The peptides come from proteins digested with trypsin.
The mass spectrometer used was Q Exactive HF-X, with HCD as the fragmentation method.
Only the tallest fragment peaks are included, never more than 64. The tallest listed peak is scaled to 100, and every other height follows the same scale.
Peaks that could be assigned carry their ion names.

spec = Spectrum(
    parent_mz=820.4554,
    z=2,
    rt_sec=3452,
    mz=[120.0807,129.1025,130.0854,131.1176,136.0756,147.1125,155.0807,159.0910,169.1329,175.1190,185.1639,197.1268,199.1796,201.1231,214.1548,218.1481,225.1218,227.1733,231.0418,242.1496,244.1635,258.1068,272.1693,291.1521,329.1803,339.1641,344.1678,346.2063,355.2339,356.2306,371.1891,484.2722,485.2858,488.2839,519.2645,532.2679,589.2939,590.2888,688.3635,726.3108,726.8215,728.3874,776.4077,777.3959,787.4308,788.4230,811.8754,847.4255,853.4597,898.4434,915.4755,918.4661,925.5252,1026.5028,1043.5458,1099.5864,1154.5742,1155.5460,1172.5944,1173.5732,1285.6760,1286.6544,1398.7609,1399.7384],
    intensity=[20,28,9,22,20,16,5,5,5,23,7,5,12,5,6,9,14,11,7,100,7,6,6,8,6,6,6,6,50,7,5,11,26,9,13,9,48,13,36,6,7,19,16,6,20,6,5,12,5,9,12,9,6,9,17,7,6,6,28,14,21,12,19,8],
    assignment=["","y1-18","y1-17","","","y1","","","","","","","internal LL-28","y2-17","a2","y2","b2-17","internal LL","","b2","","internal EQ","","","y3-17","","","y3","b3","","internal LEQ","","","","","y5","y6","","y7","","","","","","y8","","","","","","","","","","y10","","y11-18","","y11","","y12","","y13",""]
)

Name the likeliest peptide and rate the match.
* LQLLEQQVVGGEQAK (99%)

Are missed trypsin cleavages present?
No missed cleavages.